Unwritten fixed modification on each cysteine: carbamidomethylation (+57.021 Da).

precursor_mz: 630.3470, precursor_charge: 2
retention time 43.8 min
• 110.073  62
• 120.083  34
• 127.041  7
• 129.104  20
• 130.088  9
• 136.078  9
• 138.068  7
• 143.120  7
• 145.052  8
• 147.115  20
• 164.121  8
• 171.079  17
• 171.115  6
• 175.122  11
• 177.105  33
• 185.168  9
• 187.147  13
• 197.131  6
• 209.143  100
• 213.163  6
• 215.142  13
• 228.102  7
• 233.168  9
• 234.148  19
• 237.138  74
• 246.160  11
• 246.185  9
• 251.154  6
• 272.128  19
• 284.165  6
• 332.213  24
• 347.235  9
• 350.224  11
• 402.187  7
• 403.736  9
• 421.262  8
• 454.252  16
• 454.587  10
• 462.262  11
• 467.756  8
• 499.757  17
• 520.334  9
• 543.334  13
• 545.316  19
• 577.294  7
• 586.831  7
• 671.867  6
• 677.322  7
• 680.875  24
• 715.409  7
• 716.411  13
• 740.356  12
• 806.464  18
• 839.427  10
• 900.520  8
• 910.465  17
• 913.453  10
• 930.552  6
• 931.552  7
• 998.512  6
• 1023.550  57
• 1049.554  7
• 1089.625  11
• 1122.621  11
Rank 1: HVLAVYDDLSK (99%)
Molecular formula: C57H90N14O18 | Monoisotopic mass: 1258.6558 Da | Mass error: +18.8 ppm | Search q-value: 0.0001 | From protein: ATP synthase subunit alpha (atpA, A0A1D2K0N9) | Protein positions: 255-265 | Species: Brochothrix thermosphacta | Order taken from the database: none
Annotation: y1 +K 147.115, y2 +S 234.148, y3 +L 347.235, y4 +D 462.262, y5 +D 577.294, y6 +Y 740.356, y7 +V 839.427, y8 +A 910.465, y9 +L 1023.550, y10 +V 1122.621, b2 +HV 237.138, b3 +L 350.224, b4 +A 421.262, b5 +V 520.334, b8 +YDD 913.453, y1-H2O 129.104, y1-NH3 130.088, b3-H2O 332.213, a2 209.143, internal-AV-CO 143.120, internal-AV 171.115, internal-VL-CO 185.168, internal-VL 213.163, imm(H) 110.073, imm(Y) 136.078

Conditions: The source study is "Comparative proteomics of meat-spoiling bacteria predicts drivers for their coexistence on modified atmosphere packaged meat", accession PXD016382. Sample details: material: bacterial cells; medium: meat simulation medium; time: exponential growth phase. Protease used: trypsin. These are HCD spectra acquired on Q Exactive HF-X.